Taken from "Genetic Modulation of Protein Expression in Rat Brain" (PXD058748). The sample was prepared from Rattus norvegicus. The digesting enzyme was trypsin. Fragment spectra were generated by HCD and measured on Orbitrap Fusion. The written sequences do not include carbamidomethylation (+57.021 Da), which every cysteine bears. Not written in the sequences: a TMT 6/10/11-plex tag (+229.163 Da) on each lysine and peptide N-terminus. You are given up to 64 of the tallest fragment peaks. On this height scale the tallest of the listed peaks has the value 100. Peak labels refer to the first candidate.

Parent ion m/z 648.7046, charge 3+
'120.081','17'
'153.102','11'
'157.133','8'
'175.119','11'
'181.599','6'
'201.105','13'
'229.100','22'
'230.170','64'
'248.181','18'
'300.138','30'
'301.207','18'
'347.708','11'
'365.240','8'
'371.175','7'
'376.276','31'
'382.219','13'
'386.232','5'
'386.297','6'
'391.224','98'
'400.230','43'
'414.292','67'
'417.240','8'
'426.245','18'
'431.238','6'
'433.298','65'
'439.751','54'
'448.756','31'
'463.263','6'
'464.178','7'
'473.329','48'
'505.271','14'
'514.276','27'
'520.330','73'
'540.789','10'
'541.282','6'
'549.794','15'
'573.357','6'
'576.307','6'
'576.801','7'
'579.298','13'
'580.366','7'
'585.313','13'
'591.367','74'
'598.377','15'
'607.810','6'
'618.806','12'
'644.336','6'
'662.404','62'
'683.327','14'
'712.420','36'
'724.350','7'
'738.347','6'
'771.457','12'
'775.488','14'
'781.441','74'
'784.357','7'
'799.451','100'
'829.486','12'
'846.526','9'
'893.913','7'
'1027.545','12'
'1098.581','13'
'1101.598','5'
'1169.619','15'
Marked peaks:
376.276,y1 +K
433.298,y2 +G
520.330,y3 +S
591.367,y4 +A
662.404,y5 +A
775.488,y6 +L
846.526,y7 +A
301.207,b1 +A
414.292,b2 +L
598.377,b4 +PS
712.420,b5 +N
799.451,b6 +S
1027.545,b8 +PM
1098.581,b9 +A
1169.619,b10 +A
573.357,y4-H2O
580.366,b4-H2O
781.441,b6-H2O
386.297,a2
771.457,a6
201.105,internal PM-CO
229.100,internal PM
300.138,internal PMA
371.175,internal PMAA
230.170,cleaved tag
Candidate peptides: {"ALPSNSPMAALAASGK": "99%"}
Mods: only the fixed ones
Elemental formula: C79[13C]8H148N20[15N]2O25S
Theoretical neutral mass: 1943.0916 Da
Precursor mass error: +0.2 ppm
Explained intensity: 58%
Backbone bonds with an ion: 13 of 15
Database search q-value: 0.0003
Source protein: Vesicle-associated membrane protein-associated protein B (Vapb, Q9Z269)
Protein positions: 201-216
Protein's organism: Rattus norvegicus
Neutral mass: 1943.092 Da
Order not fixed by the main ion series: P3-S4, P7-M8